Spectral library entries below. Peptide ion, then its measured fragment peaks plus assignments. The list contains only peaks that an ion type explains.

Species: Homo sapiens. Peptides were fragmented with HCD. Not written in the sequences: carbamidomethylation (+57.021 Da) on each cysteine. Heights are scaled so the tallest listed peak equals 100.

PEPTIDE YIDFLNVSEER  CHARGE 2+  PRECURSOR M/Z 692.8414
120.081;8 <immonium F>
136.076;66 <immonium Y>
157.108;1 <y1-H2O+>
158.092;1 <y1-NH3+>
175.119;14 <y1+>
186.124;2 <int(NV-CO)>
200.139;2 <int(LN-CO)>
201.124;3 <int(ID-CO)>
214.118;3 <int(NV)>
217.082;2 <int(SE)>
228.135;2 <int(LN)>
229.119;2 <int(ID)>
233.164;3 <int(FL-CO)>
235.108;8 <int(DF-CO)>
249.160;77 <a2+>
261.161;1 <int(FL)>
263.102;6 <int(DF)>
277.155;16 <b2+>
287.136;2 <y2-NH3+>
304.161;12 <y2+>
375.202;3 <int(FLN)>
376.187;11 <int(IDF)>
392.181;24 <b3+>
433.204;3 <y3+>
490.230;4 <int(DFLN)>
503.208;3 <y4-NH3+>
511.254;4 <a4+>
520.236;16 <y4+>
539.249;3 <b4+>
619.304;11 <y5+>
716.323;4 <y6-NH3+>
733.347;39 <y6+>
829.405;2 <y7-NH3+>
846.431;34 <y7+>
993.500;31 <y8+>
1090.518;5 <y9-H2O+>
1091.499;5 <y9-NH3+>
1108.526;100 <y9+>
1221.610;9 <y10+>
ID confidence: 99%

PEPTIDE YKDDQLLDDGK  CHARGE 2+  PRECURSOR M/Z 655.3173
129.102;97 <y1-H2O+>
130.087;14 <y1-NH3+>
136.076;100 <immonium Y>
147.113;22 <y1+>
186.124;11 <y2-H2O+>
204.134;36 <y2+>
275.140;5 <b2-NH3+>
292.165;17 <b2+>
319.161;23 <y3+>
359.121;12 <int(DDQ)>
434.187;24 <y4+>
472.205;13 <int(DDQL)>
522.220;7 <b4+>
547.271;21 <y5+>
573.782;20 <y10++>
660.356;9 <y6+>
771.389;9 <y7-NH3+>
788.411;9 <y7+>
903.446;11 <y8+>
1018.473;32 <y9+>
ID confidence: 99%

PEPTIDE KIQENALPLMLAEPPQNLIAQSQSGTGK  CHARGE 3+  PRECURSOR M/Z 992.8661
101.071;4 <immonium Q>
104.054;6 <immonium M>
129.103;9 <y1-H2O+>
130.087;4 <y1-NH3+>
147.113;8 <y1+>
183.149;5 <int(LP-CO)>
204.135;3 <y2+>
211.145;8 <int(LP)>
323.172;2 <int(PPQ)>
342.185;5 <int(PLM)>
362.204;3 <y4+>
437.214;4 <int(PPQN)>
447.758;7 <b8++>
449.238;9 <y5+>
504.298;6 <b9++>
550.299;9 <int(PPQNL)>
569.819;10 <b10++>
626.359;5 <b11++>
655.349;4 <int(PLMLAE)>
663.381;5 <int(PPQNLI)>
664.327;8 <y7+>
684.368;4 <b6+>
754.399;3 <y15-H2O++>
754.892;6 <y15-NH3++>
763.402;100 <y15++>
780.423;5 <b7-NH3+>
792.384;7 <y8+>
797.451;24 <b7+>
863.420;15 <y9+>
976.507;10 <y10+>
1007.589;13 <b9+>
1089.588;3 <y11+>
1138.632;13 <b10+>
1203.627;2 <y12+>
1251.714;6 <b11+>
1322.748;3 <b12+>
1428.737;6 <y14+>
1451.792;19 <b13+>
1525.800;26 <y15+>
ID confidence: 99%

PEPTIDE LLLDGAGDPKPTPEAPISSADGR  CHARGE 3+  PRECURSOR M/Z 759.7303
171.113;1 <int(PT-CO)>
183.149;8 <int(PI-CO)>
199.107;5 <int(PT)>
199.181;65 <a2+>
201.123;1 <int(IS)>
211.144;4 <int(PI)>
226.155;32 <int(PK)>
227.103;5 <int(PE)>
227.176;57 <b2+>
229.118;3 <int(LD)>
232.141;26 <y2+>
244.092;3 <int(DGA)>
286.140;7 <int(LDG)>
298.139;7 <int(PEA)>
301.113;2 <int(DGAG)>
340.258;4 <b3+>
341.182;1 <int(DPK)>
342.202;5 <int(LLD)>
357.178;6 <int(LDGA)>
399.223;4 <int(LLDG)>
401.706;26 <y8++>
418.204;2 <y4+>
424.255;7 <int(PKPT)>
437.225;5 <y9++>
455.287;6 <b4+>
496.241;4 <int(PTPEA)>
505.239;7 <y5+>
550.273;18 <y11++>
571.274;1 <int(PISSAD)>
583.344;3 <b6+>
592.268;31 <y6+>
640.312;3 <y13-H2O++>
649.322;14 <y13++>
705.354;9 <y7+>
713.371;4 <y14++>
737.378;3 <b8-H2O+>
752.893;6 <y15-H2O++>
754.052;1 <prec-NH3+++>
755.389;7 <b8+>
761.896;100 <y15++>
802.405;50 <y8+>
847.917;8 <y17++>
873.446;14 <y9+>
883.436;5 <y18++>
903.427;1 <y19-NH3++>
911.949;23 <y19++>
960.955;2 <y20-NH3++>
969.464;28 <y20++>
1002.480;4 <y10+>
1016.989;3 <y21-H2O++>
1026.007;26 <y21++>
1082.537;1 <y22++>
1099.539;22 <y11+>
1178.640;5 <b12+>
1279.636;1 <y13-H2O+>
1297.639;42 <y13+>
1475.762;4 <b15+>
1522.785;4 <y15+>
ID confidence: 99%

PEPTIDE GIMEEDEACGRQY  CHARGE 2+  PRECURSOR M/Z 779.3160
104.052;67 <immonium M>
143.118;71 <a2+>
171.113;27 <b2+>
233.096;21 <int(ME-CO)>
261.090;37 <int(ME)>
302.155;15 <b3+>
390.134;10 <int(MEE)>
523.266;26 <y4+>
683.295;43 <y5+>
754.324;47 <y6+>
883.388;34 <y7+>
998.403;93 <y8+>
1127.436;89 <y9+>
1256.477;100 <y10+>
1387.535;66 <y11+>
ID confidence: 99%

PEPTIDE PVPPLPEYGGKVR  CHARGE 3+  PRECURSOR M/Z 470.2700
102.055;17 <immonium E>
112.087;5 <immonium R-NH3>
136.075;87 <immonium Y>
158.092;15 <y1-NH3+>
167.117;10 <int(PP-CO)>
169.133;95 <a2+>
175.118;100 <y1+>
183.149;55 <int(PL-CO)>
186.123;4 <int(GK)>
195.112;13 <int(PP)>
197.127;30 <b2+>
199.107;20 <int(PE-CO)>
211.144;24 <int(PL)>
227.101;26 <int(PE)>
274.186;9 <y2+>
308.195;26 <int(PPL)>
340.195;9 <y6++>
405.245;4 <int(PPLP)>
453.243;49 <y8++>
459.298;9 <y4+>
509.790;3 <y9++>
516.324;43 <y5+>
534.293;23 <int(PPLPE)>
606.838;15 <y11++>
662.360;3 <y6-NH3+>
679.387;56 <y6+>
808.429;23 <y7+>
888.462;3 <y8-NH3+>
905.482;81 <y8+>
1018.555;11 <y9+>
1115.604;15 <y10+>
ID confidence: 99%